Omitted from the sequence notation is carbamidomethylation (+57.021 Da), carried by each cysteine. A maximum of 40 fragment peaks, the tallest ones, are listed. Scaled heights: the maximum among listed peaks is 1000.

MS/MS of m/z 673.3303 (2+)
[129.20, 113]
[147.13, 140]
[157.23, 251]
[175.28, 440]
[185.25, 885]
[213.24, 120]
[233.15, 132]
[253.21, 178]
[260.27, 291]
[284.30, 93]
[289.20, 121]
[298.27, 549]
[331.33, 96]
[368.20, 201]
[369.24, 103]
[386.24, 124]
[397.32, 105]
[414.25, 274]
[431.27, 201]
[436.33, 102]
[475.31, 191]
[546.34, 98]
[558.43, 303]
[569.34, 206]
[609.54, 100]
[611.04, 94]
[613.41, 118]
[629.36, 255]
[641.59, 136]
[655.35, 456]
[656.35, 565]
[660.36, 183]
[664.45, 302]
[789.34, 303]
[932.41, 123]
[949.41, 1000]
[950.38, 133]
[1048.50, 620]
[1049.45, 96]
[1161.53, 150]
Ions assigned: 175.28 y1, 431.27 y3, 546.34 y4, 660.36 y5, 789.34 y6, 949.41 y7, 475.31 y7++, 1048.50 y8, 1161.53 y9, 185.25 b2, 298.27 b3, 397.32 b4, 414.25 y3-NH3, 386.24 y6-H2O++, 932.41 y7-NH3, 157.23 a2, 664.45 p-H2O++, 950.38 y7 isotope, 1049.45 y8 isotope
Proposed peptide: IAIVCENDQQR, confident, 99%
Chemical formula: C54H92N18O20S
Share of listed intensity explained: 61%
Backbone bonds with an ion: 8 of 10
Protein's organism: Salmonella phage

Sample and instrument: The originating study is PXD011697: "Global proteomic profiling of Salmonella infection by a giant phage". Biological source: Salmonella phage SPN3US. Recorded for this sample: material: cells; medium: M9CA medium with glucose. Protein cleavage by trypsin. Note that the instrument was Orbitrap Fusion Lumos. MS2 resolution: low (0.5 m/z tolerance).